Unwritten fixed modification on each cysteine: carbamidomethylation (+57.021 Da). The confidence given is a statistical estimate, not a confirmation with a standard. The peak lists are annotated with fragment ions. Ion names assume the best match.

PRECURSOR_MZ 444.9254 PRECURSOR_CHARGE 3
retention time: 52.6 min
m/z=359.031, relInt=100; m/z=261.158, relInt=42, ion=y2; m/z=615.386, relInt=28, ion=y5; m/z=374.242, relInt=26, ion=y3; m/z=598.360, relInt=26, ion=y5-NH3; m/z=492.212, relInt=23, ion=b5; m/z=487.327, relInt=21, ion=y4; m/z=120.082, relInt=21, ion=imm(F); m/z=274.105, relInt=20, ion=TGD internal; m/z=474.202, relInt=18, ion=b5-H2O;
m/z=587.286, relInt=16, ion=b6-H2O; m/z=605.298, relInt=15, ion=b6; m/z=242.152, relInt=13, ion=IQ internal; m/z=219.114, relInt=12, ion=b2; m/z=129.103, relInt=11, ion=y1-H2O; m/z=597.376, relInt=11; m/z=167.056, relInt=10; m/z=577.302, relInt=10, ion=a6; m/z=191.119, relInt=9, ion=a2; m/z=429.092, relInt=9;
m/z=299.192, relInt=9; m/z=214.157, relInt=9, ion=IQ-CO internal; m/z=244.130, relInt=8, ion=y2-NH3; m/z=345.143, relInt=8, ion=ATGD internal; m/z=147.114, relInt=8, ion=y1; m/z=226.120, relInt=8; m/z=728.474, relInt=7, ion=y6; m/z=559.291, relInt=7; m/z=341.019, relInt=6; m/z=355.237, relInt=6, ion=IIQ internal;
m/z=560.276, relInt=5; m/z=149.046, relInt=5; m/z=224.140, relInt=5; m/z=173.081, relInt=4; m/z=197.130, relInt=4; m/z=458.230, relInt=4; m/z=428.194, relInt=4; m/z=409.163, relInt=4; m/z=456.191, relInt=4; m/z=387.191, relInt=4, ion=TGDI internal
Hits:
- FATGDIIQIINK [99%]
Modifications: none; Elemental formula: C61H101N15O18; Calculated monoisotopic mass: 1331.7449 Da; Bond coverage: 8 of 11; Neutral mass: 1331.754 Da

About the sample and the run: The sample was sourced from Homo sapiens. Peptides were generated by digestion with trypsin. Acquired with HCD fragmentation.